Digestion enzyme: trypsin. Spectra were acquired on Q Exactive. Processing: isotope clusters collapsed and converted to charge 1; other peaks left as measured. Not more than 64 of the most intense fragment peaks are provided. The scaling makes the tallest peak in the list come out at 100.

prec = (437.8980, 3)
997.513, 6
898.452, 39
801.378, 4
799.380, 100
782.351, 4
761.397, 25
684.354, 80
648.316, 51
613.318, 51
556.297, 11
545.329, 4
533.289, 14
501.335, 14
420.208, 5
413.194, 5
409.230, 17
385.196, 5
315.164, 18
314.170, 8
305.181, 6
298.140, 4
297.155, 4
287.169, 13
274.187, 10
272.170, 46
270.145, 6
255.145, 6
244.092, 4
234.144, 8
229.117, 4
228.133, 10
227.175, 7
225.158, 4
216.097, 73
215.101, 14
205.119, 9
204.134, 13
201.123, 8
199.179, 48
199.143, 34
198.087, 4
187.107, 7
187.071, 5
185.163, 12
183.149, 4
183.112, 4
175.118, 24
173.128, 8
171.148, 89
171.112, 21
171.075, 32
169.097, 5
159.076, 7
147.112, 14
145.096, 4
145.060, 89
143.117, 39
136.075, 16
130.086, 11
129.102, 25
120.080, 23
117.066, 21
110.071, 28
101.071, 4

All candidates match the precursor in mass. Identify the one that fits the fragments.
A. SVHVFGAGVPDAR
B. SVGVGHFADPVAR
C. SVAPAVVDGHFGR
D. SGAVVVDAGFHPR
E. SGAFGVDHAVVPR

D = SGAVVVDAGFHPR.

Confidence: high, 99%
Ions assigned:
110.071,imm. H
117.066,a2
120.080,imm. F
143.117,int(AV-CO)
145.060,b2
159.076,int(DA-CO)
171.112,int(AV)
171.148,int(VV-CO)
175.118,y1
187.071,int(DA)
187.107,int(VD-CO)
198.087,b3-H2O
199.143,int(VV)
205.119,y3²⁺
215.101,int(VD)
216.097,b3
228.133,int(GAV)
244.092,int(DAG)
255.145,y2-NH3
272.170,y2
287.169,a4
297.155,b4-H2O
314.170,int(VVD)
315.164,b4
409.230,y3
413.194,int(AGFH)
556.297,y4
613.318,y5
684.354,y6
782.351,y7-NH3
799.380,y7
898.452,y8
997.513,y9